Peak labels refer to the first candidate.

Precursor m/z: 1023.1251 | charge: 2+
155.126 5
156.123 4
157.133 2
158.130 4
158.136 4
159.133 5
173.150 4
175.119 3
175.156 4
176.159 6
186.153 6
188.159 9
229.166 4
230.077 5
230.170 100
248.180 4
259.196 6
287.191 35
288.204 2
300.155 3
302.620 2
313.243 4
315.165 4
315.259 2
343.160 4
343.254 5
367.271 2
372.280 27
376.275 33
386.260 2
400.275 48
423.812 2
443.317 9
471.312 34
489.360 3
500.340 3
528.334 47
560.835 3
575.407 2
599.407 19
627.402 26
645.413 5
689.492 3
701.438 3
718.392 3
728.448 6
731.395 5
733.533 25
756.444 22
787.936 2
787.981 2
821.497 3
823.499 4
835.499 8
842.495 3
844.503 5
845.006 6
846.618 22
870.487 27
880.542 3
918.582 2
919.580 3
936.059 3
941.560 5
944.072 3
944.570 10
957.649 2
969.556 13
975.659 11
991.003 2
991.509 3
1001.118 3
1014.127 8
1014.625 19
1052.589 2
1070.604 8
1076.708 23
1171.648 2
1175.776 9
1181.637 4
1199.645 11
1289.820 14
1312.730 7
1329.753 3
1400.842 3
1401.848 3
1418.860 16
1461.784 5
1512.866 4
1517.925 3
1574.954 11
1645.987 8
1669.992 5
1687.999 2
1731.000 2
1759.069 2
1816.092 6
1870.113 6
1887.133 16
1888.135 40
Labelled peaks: y1 +K(+229.16) (376.275); y2 +K(+229.16) (733.533); y3 +L (846.618); y4 +E (975.659); y5 +T (1076.708); y6 +V (1175.776); y7 +N (1289.820); y7^2 (645.413); y8 +E (1418.860); y9 +V (1517.925); y10 +G (1574.954); y10^2 (787.981); y11 +A (1645.987); y11^2 (823.499); y12 +L (1759.069); b1 +(+229.16)-G (287.191); b2 +L (400.275); b3 +A (471.312); b4 +G (528.334); b5 +V (627.402); b6 +E (756.444); b7 +N (870.487); b8 +V (969.556); b9 +T (1070.604); b10 +E (1199.645); b11 +L (1312.730); b12 +K(+229.16) (1669.992); b12^2 (835.499); y4-H2O (957.649); y8-H2O (1400.842); b9-H2O (1052.589); b10-H2O (1181.637); a1 (259.196); a2 (372.280); a3 (443.317); a4 (500.340); a5 (599.407); a6 (728.448); a7 (842.495); a8 (941.560); a10 (1171.648); parent-H2O^2 (1014.127); parent-NH3^2 (1014.625); internal-NVT (315.165); internal-VEN (343.160); internal-TELK(+229.16) (701.438); intact tag (230.170); y8-H2O 13C (1401.848)
First choice: (+229.16)-GLAGVENVTELK(+229.16)K(+229.16) (confidence 0.99)
Modifications: a TMT 6/10/11-plex tag on the N-terminus, a TMT 6/10/11-plex tag on K12 and a TMT 6/10/11-plex tag on K13
Elemental formula: C83[13C]12H164N19[15N]3O26
Precursor error: -7.1 ppm
Bond coverage: 12 of 12
Stretches of unproven order: none

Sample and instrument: The sample originates from Equus caballus. Experimental condition: strain: Thoroughbred; material: gluteus medius muscle; mixed groups: 5 RER-susceptible and 5 control horses in one TMT11 multiplex. Protease used: trypsin. Spectra were acquired on Q Exactive HF.